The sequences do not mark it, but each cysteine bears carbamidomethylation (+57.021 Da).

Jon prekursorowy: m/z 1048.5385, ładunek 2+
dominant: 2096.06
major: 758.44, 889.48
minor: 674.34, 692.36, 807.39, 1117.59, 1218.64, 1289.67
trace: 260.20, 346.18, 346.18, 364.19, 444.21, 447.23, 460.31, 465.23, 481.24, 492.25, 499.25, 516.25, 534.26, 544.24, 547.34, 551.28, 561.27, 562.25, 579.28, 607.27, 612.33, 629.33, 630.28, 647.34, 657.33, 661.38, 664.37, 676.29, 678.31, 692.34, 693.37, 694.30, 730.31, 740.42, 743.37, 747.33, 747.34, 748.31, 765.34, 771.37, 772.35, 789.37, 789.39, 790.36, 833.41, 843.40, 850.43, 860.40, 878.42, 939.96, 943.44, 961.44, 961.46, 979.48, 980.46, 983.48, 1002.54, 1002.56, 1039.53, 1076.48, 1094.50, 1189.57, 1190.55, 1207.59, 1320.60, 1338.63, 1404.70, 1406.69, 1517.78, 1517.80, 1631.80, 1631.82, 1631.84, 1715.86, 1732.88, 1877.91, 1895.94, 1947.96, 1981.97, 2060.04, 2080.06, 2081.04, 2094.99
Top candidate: LSYTNLDATDIMPNSSLIK (confidence 0.99)
Mods: none; Precursor error: +5.6 ppm; Matched intensity: 83%; Protein: SusC/RagA family TonB-linked outer membrane protein (D1632_16910, A0A3M7L7P7); Location: 306-324; Organism: Chryseobacterium nematophagum; Precursor neutral mass: 2095.062 Da
Fragment assignments:
- 260.20: y2
- 460.31: y4
- 547.34: y5
- 661.38: y6
- 758.44: y7
- 889.48: y8
- 1002.56: y9
- 1117.59: y10
- 1218.64: y11
- 1289.67: y12
- 1404.70: y13
- 1517.78: y14
- 1631.84: y15
- 1732.88: y16
- 1895.94: y17
- 364.19: b3
- 465.23: b4
- 579.28: b5
- 692.36: b6
- 807.39: b7
- 878.42: b8
- 979.48: b9
- 1094.50: b10
- 1207.59: b11
- 1338.63: b12
- 740.42: y7-H2O
- 1715.86: y16-NH3
- 1877.91: y17-H2O
- 939.96: y17-NH3++
- 983.48: y18-NH3++
- 346.18: b3-H2O
- 447.23: b4-H2O
- 561.27: b5-H2O
- 562.25: b5-NH3
- 674.34: b6-H2O
- 789.37: b7-H2O
- 790.36: b7-NH3
- 961.46: b9-H2O
- 1076.48: b10-H2O
- 1189.57: b11-H2O
- 1190.55: b11-NH3
- 1320.60: b12-H2O
- 551.28: a5
- 664.37: a6
- 850.43: a8
- 1039.53: parent-H2O++
- 2096.06: parent
- 444.21: internal TNLD
- 492.25: internal YTNL
- 499.25: internal PNSSL

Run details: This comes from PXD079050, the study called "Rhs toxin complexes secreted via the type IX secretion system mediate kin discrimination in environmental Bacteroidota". Source species: Chryseobacterium nematophagum. Conditions of this sample: material: culture supernatant (secreted proteins); time: overnight culture; extract: TCA precipitation. The protease here was trypsin. The data come from timsTOF HT.